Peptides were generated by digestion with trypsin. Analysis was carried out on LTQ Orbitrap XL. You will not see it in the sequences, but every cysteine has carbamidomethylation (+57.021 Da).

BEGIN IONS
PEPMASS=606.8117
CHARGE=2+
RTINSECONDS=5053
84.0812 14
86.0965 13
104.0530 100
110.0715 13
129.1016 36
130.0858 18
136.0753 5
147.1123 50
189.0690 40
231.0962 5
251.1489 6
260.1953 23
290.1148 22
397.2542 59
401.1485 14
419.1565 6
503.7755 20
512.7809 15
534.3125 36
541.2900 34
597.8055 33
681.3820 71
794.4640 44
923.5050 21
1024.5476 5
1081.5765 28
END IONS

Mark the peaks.
84.0812: Imm-K-NH3
86.0965: Imm-L/I
104.0530: Imm-M
110.0715: Imm-H
129.1016: y1-H2O
130.0858: y1-NH3
147.1123: y1
189.0690: b2
231.0962: internal TE
251.1489: internal HL
260.1953: y2
290.1148: b3
397.2542: y3
401.1485: b4-H2O
419.1565: b4
503.7755: y8-H2O(2+)
512.7809: y8(2+)
534.3125: y4
541.2900: y9(2+)
597.8055: precursor-H2O(2+)
681.3820: y5
794.4640: y6
923.5050: y7
1024.5476: y8
1081.5765: y9

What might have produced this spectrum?
1. MGTEIFHHLK [very high, 99%]

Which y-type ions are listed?
y1, y2, y3, y4, y5, y6, y7, y8 and y9.

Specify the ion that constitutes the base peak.
m/z 104.0530 = Imm-M; the immonium ion of methionine.

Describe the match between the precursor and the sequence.
The calculated m/z equals 606.8133; accordingly, the error equals -2.7 ppm.

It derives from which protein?
Enolase (eno, Q88MF9), residues 185 to 194.